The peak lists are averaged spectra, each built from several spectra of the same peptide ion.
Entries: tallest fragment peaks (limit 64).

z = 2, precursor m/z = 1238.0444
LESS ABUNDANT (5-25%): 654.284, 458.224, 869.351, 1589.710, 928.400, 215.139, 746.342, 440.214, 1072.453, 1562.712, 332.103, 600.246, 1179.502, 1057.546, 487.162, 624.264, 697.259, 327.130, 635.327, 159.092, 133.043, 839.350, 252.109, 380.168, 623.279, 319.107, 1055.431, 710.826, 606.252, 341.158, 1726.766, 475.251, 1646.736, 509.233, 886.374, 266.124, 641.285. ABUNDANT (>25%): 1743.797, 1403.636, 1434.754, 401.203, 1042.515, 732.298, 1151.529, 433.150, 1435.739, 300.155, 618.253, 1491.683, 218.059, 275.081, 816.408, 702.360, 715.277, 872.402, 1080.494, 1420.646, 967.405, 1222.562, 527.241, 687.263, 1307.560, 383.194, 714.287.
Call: ADLTGC(cam)NPGWGC(cam)EGAINHQLAAY, secure
Mods: carbamidomethylation on C6 and carbamidomethylation on C12 | Molecular formula: C105H155N31O35S2 | Calculated mass: 2474.0743 Da | Share of listed intensity explained: 59% | Cleavages seen: 11 of 22 | Protein: Glycine betaine/proline betaine-binding periplasmic protein (proX, P0AFM2) | Protein positions: 152-174 | Protein's organism: Escherichia coli | Order taken from the database: A1-L3, G11-E13, G14-I16, H18-Y23
Peak assignments: imm. C(cam) 133.043, imm. W 159.092, internal-LT 215.139, internal-GC(cam) 218.059, internal-NH 252.109, internal-HQ 266.124, internal-C(cam)N 275.081, b3 300.155, internal-TGC(cam) 319.107, internal-GC(cam)N 332.103, internal-PGW 341.158, internal-NHQ 380.168, b4-H2O 383.194, b4 401.203, internal-TGC(cam)N 433.150, b5-H2O 440.214, b5 458.224, b6-H2O 600.246, b6 618.253, internal-PGWGC(cam)E 687.263, y6 702.360, b7-H2O 714.287, b7-NH3 715.277, b7 732.298, y7 816.408, b9-NH3 869.351, y16^2 872.402, b9 886.374, b10-NH3 1055.431, y10 1057.546, b10 1072.453, y13 1403.636, y14 1589.710, y15 1646.736, y16-NH3 1726.766, y16 1743.797

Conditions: Species: Escherichia coli. Spectra were acquired by HCD fragmentation.